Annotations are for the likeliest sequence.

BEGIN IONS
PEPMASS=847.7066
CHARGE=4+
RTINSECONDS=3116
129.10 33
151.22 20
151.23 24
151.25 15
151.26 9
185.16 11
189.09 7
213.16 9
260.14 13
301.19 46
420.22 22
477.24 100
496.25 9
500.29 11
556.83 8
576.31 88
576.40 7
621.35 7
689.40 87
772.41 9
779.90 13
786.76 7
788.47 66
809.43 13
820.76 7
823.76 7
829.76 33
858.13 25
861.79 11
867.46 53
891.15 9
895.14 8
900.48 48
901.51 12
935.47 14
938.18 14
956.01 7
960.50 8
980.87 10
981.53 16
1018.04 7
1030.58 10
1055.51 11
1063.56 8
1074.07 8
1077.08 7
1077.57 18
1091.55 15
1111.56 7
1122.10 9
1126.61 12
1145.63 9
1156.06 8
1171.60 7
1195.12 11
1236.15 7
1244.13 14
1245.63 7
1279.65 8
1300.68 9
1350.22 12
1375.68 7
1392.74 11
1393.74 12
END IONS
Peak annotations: int. VL-CO 185.16; b2 189.09; int. VL 213.16; int. MK 260.14; y4 420.22; y5 477.24; b9^2 500.29; b10^2 556.83; y6 576.31; b11^2 621.35; y7 689.40; b7 772.41; b14^2 779.90; b21^3 786.76; y8 788.47; b22^3 829.76; b23^3 867.46; b25^3 938.18; b17-NH3^2 956.01; y27^3 980.87; y10 1030.58; y20^2 1074.07; b20^2 1122.10; y11 1145.63; y22^2 1195.12; y23-NH3^2 1236.15; b22^2 1244.13; b23^2 1300.68; b24^2 1350.22
Assignment: STMKPVQKVLEDSDLKKSDIDEIVLVGGSTR
Certainty: 0.99
Modified residues: none
Chemical formula: C145H251N39O51S
Precursor error: +0.2 ppm
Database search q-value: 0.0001
Protein: Endoplasmic reticulum chaperone BiP (HSPA5, P11021)
Protein positions: 337-367
Protein's organism: Homo sapiens
Precursor neutral mass: 3386.797 Da
Order not shown by the fragments: S1-T2, M3-K4, P5-Q7, K8-V9, D12-D14, L15-I20, G28-R31

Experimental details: Sample species: Homo sapiens. Conditions of this sample: strain: HAP1; material: cells; genotype: ADO knockout, transfected with JUNB-FLAG plasmid; health: chronic myelogenous leukemia derived cell line; treatment: non-targeting control siRNA; dose: 25 nM siRNA; medium: IMDM; extract: JUNB-FLAG immunoprecipitation (Flag-Trap), Arg-C digest. Fragment spectra were generated by HCD and measured on Orbitrap Eclipse.